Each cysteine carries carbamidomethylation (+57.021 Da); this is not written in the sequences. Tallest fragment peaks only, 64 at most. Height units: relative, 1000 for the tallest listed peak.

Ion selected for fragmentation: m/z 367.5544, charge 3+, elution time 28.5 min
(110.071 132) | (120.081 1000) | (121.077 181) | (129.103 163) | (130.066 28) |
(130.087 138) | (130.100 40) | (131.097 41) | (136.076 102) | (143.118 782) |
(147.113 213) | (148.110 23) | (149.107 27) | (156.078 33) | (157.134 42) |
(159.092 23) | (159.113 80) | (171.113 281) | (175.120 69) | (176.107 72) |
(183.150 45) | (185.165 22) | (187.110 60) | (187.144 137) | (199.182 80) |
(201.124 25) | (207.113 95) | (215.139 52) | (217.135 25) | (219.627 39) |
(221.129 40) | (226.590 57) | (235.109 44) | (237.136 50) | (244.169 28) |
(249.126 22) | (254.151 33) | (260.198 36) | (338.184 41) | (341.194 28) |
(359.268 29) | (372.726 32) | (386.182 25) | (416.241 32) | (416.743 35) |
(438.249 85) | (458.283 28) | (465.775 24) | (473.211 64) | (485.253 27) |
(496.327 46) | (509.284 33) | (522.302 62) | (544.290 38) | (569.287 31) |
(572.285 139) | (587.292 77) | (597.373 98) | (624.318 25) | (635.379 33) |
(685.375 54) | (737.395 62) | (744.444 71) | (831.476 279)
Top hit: VAVSFTHVIK, near certain
Molecular formula: C52H85N13O13
Monoisotopic mass: 1099.6390 Da
Mass error: +2.2 ppm
Intensity explained: 65%
Neutral mass: 1099.641 Da
Ions assigned:
110.071 → Imm-H
120.081 → Imm-F
129.103 → y1-H2O
130.087 → y1-NH3
143.118 → a2
147.113 → y1
159.113 → internal-VS-CO
171.113 → b2
187.110 → internal-VS
207.113 → internal-SF-CO
235.109 → internal-SF
237.136 → internal-HV
260.198 → y2
338.184 → internal-THV
359.268 → y3
372.726 → y6++
386.182 → internal-FTH
416.241 → y7++
465.775 → y8++
485.253 → internal-FTHV
496.327 → y4
597.373 → y5
744.444 → y6
831.476 → y7
Probable co-eluting peptide: FTILDAPGHK/3 at m/z 366.87, with b2 249.126, y3 341.194, y4 438.249, y5 509.284, y7 737.395

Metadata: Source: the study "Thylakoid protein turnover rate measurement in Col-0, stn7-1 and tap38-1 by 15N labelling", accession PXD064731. The sample originates from Arabidopsis thaliana. Sample details: strain: Col-0; genotype: wild type; treatment: 15N metabolic labelling. Protease for the digest: trypsin. Run on Orbitrap Exploris 240, fragmented with HCD.